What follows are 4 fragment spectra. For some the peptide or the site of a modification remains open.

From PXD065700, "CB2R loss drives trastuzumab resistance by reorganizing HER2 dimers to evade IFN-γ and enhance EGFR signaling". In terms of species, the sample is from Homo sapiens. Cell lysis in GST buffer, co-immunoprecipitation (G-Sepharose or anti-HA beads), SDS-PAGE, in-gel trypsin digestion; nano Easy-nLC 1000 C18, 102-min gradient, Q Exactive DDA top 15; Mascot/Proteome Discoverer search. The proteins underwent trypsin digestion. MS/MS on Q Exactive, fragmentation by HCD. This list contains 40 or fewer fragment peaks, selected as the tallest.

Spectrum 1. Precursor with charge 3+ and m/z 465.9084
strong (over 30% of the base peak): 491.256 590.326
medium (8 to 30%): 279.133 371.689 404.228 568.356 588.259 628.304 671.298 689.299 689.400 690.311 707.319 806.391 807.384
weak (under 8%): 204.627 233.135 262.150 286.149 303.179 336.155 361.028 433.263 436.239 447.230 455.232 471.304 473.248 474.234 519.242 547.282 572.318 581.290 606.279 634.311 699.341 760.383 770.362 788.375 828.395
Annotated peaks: 303.179 -> y2 | 404.228 -> y3 | 491.256 -> y4 | 590.326 -> y5 | 689.400 -> y6 | 634.311 -> y12²⁺ | 519.242 -> b5 | 606.279 -> b6 | 707.319 -> b7 | 806.391 -> b8 | 547.282 -> b11²⁺ | 286.149 -> y2-NH3 | 473.248 -> y4-H2O | 474.234 -> y4-NH3 | 572.318 -> y5-H2O | 588.259 -> b6-H2O | 689.299 -> b7-H2O | 788.375 -> b8-H2O
Match: KDTSSSTVVSTQR - near certain
Modified residues: none; Measured neutral mass: 1394.703 Da

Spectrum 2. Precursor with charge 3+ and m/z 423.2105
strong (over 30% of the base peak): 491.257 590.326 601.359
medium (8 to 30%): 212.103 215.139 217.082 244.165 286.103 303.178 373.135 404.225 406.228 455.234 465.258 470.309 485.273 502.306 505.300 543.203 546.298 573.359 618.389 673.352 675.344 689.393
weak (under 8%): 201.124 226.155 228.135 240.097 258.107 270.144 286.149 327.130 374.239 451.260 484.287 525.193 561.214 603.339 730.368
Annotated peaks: 303.178 -> y2 | 404.225 -> y3 | 491.257 -> y4 | 590.326 -> y5 | 689.393 -> y6 | 217.082 -> b2 | 286.149 -> y2-NH3 | 286.103 -> b3-H2O | 373.135 -> b4-H2O | 561.214 -> b6-H2O | 201.124 -> internal TV
Match: DTSSSTVVSTQR - near certain
Modified residues: none; Measured neutral mass: 1266.610 Da

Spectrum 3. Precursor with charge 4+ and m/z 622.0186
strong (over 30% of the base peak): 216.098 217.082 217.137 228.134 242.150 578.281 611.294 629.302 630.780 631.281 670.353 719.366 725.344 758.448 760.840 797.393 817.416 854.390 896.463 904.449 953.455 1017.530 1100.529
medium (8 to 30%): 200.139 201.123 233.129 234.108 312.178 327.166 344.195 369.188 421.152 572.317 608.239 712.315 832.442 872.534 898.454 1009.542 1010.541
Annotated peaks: 312.178 -> y2 | 578.281 -> y4 | 725.344 -> y5 | 854.390 -> y6 | 953.455 -> y7 | 1100.529 -> y8 | 630.780 -> y9²⁺ | 712.315 -> y10²⁺ | 760.840 -> y11²⁺ | 608.239 -> b5 | 233.129 -> a2 | 421.152 -> internal PYC(cam) | 631.281 -> y9²⁺+i
Match: M(ox)IMDTAGNDPYC(cam)FVEFHEHR - toss-up; MIM(ox)DTAGNDPYC(cam)FVEFHEHR - toss-up
Measured neutral mass: 2484.045 Da

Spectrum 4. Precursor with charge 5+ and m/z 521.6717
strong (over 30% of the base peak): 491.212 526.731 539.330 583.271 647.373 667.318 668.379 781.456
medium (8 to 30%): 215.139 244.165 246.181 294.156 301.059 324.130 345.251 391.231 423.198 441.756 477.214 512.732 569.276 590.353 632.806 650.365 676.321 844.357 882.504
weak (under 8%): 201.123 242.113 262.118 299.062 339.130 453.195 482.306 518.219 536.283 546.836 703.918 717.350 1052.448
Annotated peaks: 246.181 -> y2 | 345.251 -> y3 | 482.306 -> y4 | 539.330 -> y5 | 668.379 -> y6 | 781.456 -> y7 | 391.231 -> y7²⁺ | 882.504 -> y8 | 441.756 -> y8²⁺ | 262.118 -> b2 | 844.357 -> b8 | 491.212 -> b9²⁺ | 1052.448 -> b10 | 526.731 -> b10²⁺ | 583.271 -> b11²⁺ | 632.806 -> b12²⁺ | 676.321 -> b13²⁺ | 650.365 -> y6-H2O | 518.219 -> b10-NH3²⁺ | 667.318 -> b13-H2O²⁺ | 717.350 -> b14-NH3²⁺ | 215.139 -> internal TI | 294.156 -> internal GHV | 324.130 -> internal EGH | 423.198 -> internal EGHV
Match: FNSHESAAHAIVSVNGTTIEGHVVK - near certain
Modified residues: none; Measured neutral mass: 2603.322 Da